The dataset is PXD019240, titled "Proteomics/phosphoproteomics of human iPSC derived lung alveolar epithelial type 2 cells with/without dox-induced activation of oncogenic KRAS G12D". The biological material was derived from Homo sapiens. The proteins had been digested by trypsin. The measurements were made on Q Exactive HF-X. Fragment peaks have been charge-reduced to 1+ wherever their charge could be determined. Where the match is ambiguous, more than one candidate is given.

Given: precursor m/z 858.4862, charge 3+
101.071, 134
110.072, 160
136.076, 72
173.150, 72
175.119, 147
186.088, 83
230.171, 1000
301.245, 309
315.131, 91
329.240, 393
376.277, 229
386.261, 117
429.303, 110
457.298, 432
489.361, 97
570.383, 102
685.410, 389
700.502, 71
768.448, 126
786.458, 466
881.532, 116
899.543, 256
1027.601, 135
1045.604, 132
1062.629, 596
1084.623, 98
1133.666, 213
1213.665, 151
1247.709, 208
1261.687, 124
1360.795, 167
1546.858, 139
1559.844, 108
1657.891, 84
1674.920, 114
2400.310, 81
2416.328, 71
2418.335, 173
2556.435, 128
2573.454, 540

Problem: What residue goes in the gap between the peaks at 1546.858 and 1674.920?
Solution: A gap of 128.062 fits glutamine (Q), residue mass 128.059.

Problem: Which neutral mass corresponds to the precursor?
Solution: The neutral mass is 2572.437 Da, from (m/z − 1.00728) × 3.

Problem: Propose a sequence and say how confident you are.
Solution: (+229.16)-VQLDTIQGELNAPTQFK(+229.16)GR (0.99)

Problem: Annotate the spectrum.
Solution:
m/z 101.071: immonium Q
m/z 175.119: y1+
m/z 186.088: internal-QG
m/z 230.171: tag ion
m/z 301.245: a1+
m/z 315.131: internal-QGE
m/z 329.240: b1+
m/z 429.303: a2+
m/z 457.298: b2+
m/z 570.383: b3+
m/z 685.410: b4+
m/z 768.448: b5-H2O+
m/z 786.458: b5+
m/z 881.532: b6-H2O+
m/z 899.543: b6+
m/z 1027.601: b7+
m/z 1045.604: y7-NH3+
m/z 1062.629: y7+
m/z 1084.623: b8+
m/z 1133.666: y8+
m/z 1213.665: b9+
m/z 1247.709: y9+
m/z 1360.795: y10+
m/z 1546.858: y12+
m/z 1657.891: y13-NH3+
m/z 1674.920: y13+
m/z 2573.454: precursor+

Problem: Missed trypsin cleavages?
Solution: 1 skipped, after K17.